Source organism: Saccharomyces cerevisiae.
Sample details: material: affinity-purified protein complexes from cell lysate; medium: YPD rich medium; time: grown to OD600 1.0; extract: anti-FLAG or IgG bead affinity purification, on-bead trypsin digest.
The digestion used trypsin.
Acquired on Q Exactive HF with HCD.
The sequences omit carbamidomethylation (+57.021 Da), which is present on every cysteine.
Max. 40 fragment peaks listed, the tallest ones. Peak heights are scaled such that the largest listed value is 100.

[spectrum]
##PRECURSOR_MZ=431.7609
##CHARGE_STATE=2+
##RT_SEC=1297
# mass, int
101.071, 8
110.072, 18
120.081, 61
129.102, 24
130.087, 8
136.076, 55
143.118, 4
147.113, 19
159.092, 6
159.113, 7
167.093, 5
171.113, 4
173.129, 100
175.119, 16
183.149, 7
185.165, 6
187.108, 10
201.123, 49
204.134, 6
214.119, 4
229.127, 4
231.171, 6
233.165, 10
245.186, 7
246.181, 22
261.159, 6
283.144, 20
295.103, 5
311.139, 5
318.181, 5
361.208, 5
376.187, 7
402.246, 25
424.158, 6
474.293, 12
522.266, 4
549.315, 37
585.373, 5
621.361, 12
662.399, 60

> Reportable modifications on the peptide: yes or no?
No modifications to list.

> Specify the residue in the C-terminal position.
Arginine, symbol R.

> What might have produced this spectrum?
1) TVLFGVAR (0.98)

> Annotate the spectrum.
120.081 -> immonium F, 143.118 -> internal VA-CO, 171.113 -> internal VA, 173.129 -> a2, 175.119 -> y1, 201.123 -> b2, 229.127 -> y2-NH3, 233.165 -> internal LF-CO, 261.159 -> internal LF, 318.181 -> internal LFG, 402.246 -> y4, 549.315 -> y5, 662.399 -> y6

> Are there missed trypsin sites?
Missed cleavages: none.

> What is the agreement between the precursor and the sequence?
From the calculated m/z, 431.7609, an error of 0.0 ppm follows.